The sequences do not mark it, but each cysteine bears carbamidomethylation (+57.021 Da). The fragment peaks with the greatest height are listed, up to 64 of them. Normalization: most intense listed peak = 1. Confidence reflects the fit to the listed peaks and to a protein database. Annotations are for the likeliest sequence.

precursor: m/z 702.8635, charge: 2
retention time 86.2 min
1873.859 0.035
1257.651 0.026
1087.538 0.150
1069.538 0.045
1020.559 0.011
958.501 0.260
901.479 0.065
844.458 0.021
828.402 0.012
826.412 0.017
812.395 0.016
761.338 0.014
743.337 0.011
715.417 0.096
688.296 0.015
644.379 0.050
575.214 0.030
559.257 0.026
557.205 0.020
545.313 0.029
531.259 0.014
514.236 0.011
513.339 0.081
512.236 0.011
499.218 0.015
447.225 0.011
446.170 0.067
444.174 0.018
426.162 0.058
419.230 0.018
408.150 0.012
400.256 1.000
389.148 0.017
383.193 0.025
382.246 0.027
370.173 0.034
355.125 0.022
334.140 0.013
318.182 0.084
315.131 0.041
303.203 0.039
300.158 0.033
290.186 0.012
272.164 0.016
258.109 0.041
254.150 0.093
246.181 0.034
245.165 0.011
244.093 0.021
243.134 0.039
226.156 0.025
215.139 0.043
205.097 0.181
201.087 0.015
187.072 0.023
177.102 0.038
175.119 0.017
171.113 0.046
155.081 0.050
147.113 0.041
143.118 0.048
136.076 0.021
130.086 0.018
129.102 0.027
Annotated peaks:
m/z 147.113: y1
m/z 246.181: y2
m/z 303.203: y3
m/z 400.256: y4
m/z 513.339: y5
m/z 644.379: y6
m/z 715.417: y7
m/z 844.458: y8
m/z 901.479: y9
m/z 958.501: y10
m/z 1087.538: y11
m/z 1257.651: y13
m/z 205.097: b2
m/z 318.182: b3
m/z 447.225: b4
m/z 129.102: y1-H2O
m/z 130.086: y1-NH3
m/z 382.246: y4-H2O
m/z 1069.538: y11-H2O
m/z 743.337: b8-H2O
m/z 177.102: a2
m/z 290.186: a3
m/z 419.230: a4
m/z 143.118: internal GL-CO
m/z 155.081: internal PG
m/z 171.113: internal GL
m/z 187.072: internal EG
m/z 201.087: internal EA
m/z 215.139: internal LE-CO
m/z 243.134: internal LE
m/z 244.093: internal EGG
m/z 254.150: internal PGV
m/z 258.109: internal GEA
m/z 300.158: internal GLE
m/z 315.131: internal GGEA
m/z 389.148: internal GEAM
Proposed peptides:
1. FGLEGGEAMIPGVK (confidence 99%)
Modifications: none
Chemical formula: C63H101N15O19S
Calculated monoisotopic mass: 1403.7119 Da
Precursor mass error: +0.4 ppm
Bond coverage: 13 of 13
Observed mass: 1403.712 Da
Order not shown by the fragments: none

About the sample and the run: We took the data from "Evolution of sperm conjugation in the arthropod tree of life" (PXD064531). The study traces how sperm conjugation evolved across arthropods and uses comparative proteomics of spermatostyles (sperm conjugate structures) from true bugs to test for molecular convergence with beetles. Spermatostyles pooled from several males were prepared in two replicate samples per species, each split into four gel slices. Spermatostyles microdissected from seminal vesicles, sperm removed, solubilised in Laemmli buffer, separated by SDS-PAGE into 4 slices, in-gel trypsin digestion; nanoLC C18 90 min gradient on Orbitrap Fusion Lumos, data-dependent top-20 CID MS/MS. Sample conditions: organism: Cuerna striata; material: spermatostyles (pooled from several males); extract: SDS-PAGE gel slice, in-gel tryptic digest; fraction: gel slice 3. Digest: trypsin. Spectrometer: Orbitrap Fusion Lumos.